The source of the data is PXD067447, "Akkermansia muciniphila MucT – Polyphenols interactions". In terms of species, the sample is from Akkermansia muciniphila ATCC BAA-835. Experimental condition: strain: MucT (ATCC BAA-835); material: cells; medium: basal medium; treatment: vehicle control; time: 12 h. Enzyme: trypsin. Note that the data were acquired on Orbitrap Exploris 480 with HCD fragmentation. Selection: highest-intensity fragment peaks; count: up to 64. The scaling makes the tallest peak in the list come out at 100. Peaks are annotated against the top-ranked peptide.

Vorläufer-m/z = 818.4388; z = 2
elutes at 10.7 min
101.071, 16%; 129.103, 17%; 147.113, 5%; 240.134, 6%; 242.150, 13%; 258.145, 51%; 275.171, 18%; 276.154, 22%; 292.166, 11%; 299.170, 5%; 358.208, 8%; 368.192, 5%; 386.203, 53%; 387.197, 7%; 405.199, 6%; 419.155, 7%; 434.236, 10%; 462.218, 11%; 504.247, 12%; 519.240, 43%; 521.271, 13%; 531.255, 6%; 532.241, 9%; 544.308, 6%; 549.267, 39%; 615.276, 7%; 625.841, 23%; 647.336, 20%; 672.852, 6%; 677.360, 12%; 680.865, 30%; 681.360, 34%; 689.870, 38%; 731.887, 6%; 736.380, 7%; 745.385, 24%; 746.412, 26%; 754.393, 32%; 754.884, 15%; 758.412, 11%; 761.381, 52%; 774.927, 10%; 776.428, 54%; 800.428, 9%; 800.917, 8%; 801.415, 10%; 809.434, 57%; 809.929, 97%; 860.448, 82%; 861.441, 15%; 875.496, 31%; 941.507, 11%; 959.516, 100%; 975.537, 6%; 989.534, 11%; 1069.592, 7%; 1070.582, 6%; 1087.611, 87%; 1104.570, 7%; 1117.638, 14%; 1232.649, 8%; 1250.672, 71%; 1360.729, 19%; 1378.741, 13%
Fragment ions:
| m/z | ion |
|---|---|
| 101.071 | imm(Q) |
| 129.103 | y1-H2O |
| 147.113 | y1 |
| 240.134 | b3-H2O |
| 242.150 | int LQ |
| 258.145 | b3 |
| 276.154 | y2 |
| 292.166 | int YK |
| 299.170 | int GLQ |
| 358.208 | a4 |
| 368.192 | b4-H2O |
| 386.203 | b4 |
| 405.199 | y3 |
| 462.218 | y4 |
| 519.240 | y5 |
| 521.271 | a5 |
| 531.255 | b5-H2O |
| 532.241 | b5-NH3 |
| 544.308 | y10²⁺ |
| 549.267 | b5 |
| 625.841 | y11²⁺ |
| 647.336 | y6 |
| 677.360 | b6 |
| 680.865 | b13²⁺ |
| 681.360 | y12-NH3²⁺ |
| 689.870 | y12²⁺ |
| 736.380 | b14-H2O²⁺ |
| 745.385 | b14²⁺ |
| 746.412 | y13²⁺ |
| 758.412 | b7-H2O |
| 761.381 | y7 |
| 774.927 | y14²⁺ |
| 776.428 | b7 |
| 809.434 | p-H2O²⁺ |
| 809.929 | p-NH3²⁺ |
| 860.448 | y8 |
| 875.496 | b8 |
| 941.507 | y9-H2O |
| 959.516 | y9 |
| 989.534 | b9 |
| 1069.592 | y10-H2O |
| 1070.582 | y10-NH3 |
| 1087.611 | y10 |
| 1117.638 | b10 |
| 1250.672 | y11 |
| 1360.729 | b13 |
| 1378.741 | y12 |
Candidate: SGLQYKVVNKGGEEK, very strong
Mods: none | Monoisotopic mass: 1634.8628 Da | Bond coverage: 14 of 14 | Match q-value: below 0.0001 | Measured neutral mass: 1634.863 Da | Stretches of unproven order: none